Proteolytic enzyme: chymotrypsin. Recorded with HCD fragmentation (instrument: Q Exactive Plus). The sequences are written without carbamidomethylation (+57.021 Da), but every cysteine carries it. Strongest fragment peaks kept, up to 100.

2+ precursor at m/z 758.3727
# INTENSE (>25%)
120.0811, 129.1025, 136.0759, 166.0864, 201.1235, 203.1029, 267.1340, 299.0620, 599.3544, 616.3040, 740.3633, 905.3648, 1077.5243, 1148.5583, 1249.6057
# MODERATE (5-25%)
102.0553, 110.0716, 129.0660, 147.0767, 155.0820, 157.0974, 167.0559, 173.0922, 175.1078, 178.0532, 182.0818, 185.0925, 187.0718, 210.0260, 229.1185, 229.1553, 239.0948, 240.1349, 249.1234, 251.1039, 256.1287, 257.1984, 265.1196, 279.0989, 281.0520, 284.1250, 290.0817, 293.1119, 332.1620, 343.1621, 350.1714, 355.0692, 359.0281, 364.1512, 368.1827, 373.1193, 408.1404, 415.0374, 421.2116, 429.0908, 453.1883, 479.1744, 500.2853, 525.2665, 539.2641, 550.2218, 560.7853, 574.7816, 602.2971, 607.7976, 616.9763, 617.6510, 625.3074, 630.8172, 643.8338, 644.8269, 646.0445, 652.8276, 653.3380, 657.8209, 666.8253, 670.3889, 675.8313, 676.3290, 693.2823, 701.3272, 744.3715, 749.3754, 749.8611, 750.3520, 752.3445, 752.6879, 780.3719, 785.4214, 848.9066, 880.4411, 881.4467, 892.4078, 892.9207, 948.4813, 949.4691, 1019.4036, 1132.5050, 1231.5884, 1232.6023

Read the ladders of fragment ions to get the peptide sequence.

The uncharged mass of the precursor at m/z 758.3727 (2+) is 1514.731 Da.

From a start of water plus a proton (19.018), the y ions read from the C-terminal end:
y1 166.0864: +147.0686 = F
y2 267.1340: +101.0476 = T
y3 368.1827: +101.0487 = T
The whole peptide (MH+) lies 1147.56 above the last y ion, matching a stretch of undetermined residues

b ladder, starting at 1.007 for a proton, read from the N-terminus:
b2 257.1984: +256.1911 = perhaps K + K
b4 500.2853: +243.0869 = a gap that could be D + Q, or E + N, or G + W
b5 599.3544: +99.0691 = V
b6 670.3889: +71.0345 = A
b7 785.4214: +115.0325 = D
b8 948.4813: +163.0599 = Y
b9 1077.5243: +129.0430 = E
b10 1148.5583: +71.0340 = A
b11 1249.6057: +101.0474 = T
What is left from the last b ion to MH+ less water: 248.12 = a gap that could be F + T

Partial sequence: [256.1911][243.0869]VADYEATTF.

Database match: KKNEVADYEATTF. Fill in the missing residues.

KK weighs 256.190, for the gap of 256.1911.
NE weighs 243.086, for the gap of 243.0869.
Peptide mass: 1514.725 Da (calculated).

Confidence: 99%
Peak assignments: 102.0553 (imm(E)); 120.0811 (imm(F)); 136.0759 (imm(Y)); 166.0864 (y1); 249.1234 (y2-H2O); 257.1984 (b2); 267.1340 (y2); 343.1621 (int(NEV)); 350.1714 (y3-H2O); 364.1512 (int(YEA)); 368.1827 (y3); 408.1404 (int(DYE)); 421.2116 (y4-H2O); 479.1744 (int(ADYE)); 500.2853 (b4); 539.2641 (b9++); 574.7816 (b10++); 599.3544 (b5); 616.3040 (b11-H2O++); 625.3074 (b11++); 666.8253 (b12-H2O++); 670.3889 (b6); 675.8313 (b12++); 676.3290 (b12++ M+1); 749.8611 (precursor-NH3++); 785.4214 (b7); 948.4813 (b8); 1077.5243 (b9); 1148.5583 (b10); 1231.5884 (b11-H2O); 1232.6023 (b11-H2O M+1); 1249.6057 (b11)